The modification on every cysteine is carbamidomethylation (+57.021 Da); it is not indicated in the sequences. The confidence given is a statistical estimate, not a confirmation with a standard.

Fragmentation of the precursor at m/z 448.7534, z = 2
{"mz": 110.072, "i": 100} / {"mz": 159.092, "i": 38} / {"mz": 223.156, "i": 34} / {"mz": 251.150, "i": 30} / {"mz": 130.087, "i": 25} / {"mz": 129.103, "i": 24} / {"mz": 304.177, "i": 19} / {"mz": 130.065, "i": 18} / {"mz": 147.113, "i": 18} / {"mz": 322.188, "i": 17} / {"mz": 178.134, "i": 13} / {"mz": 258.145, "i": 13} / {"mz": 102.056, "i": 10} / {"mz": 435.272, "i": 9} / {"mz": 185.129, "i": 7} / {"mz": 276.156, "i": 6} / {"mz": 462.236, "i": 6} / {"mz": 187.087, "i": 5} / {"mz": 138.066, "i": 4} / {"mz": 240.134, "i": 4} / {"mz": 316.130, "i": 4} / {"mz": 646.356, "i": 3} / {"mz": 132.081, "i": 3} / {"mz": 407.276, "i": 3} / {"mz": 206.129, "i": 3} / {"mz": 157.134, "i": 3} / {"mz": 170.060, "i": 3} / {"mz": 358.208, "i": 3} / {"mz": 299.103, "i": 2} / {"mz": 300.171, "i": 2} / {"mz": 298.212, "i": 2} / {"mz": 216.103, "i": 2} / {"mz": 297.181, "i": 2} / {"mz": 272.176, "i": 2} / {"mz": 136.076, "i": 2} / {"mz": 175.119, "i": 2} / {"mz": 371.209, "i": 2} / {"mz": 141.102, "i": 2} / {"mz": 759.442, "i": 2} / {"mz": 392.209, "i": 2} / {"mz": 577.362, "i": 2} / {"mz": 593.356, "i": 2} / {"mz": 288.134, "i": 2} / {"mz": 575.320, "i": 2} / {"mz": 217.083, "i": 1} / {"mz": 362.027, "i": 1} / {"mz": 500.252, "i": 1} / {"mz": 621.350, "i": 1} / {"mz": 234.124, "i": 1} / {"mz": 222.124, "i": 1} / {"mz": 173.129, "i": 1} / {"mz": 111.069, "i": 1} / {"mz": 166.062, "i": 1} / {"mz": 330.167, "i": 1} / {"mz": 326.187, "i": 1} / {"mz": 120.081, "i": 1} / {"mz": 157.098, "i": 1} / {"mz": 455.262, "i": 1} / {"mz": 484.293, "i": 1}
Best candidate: HLALWEK
Match confidence: high, 99%
Other contenders: none in contention
Modified residues: none
Formula: C43H65N11O10
Precursor mass error: +0.7 ppm
Matched intensity: 82%
Bond coverage: 6 of 6
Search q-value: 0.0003
Neutral mass: 895.492 Da
Residues whose order the peaks leave open: none
Fragment annotation: 147.113 (y1 +K); 276.156 (y2 +E); 462.236 (y3 +W); 575.320 (y4 +L); 646.356 (y5 +A); 759.442 (y6 +L); 251.150 (b2 +HL); 322.188 (b3 +A); 435.272 (b4 +L); 621.350 (b5 +W); 129.103 (y1-H2O); 130.087 (y1-NH3); 258.145 (y2-H2O); 304.177 (b3-H2O); 223.156 (a2); 407.276 (a4); 593.356 (a5); 157.134 (int LA-CO); 185.129 (int LA); 272.176 (int LW-CO); 288.134 (int WE-CO); 298.212 (int LAL); 300.171 (int LW); 316.130 (int WE); 371.209 (int ALW); 484.293 (int LALW); 500.252 (int ALWE); 102.056 (immonium E); 110.072 (immonium H); 159.092 (immonium W)

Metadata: Cleavage enzyme: trypsin. Which instrument? Q Exactive.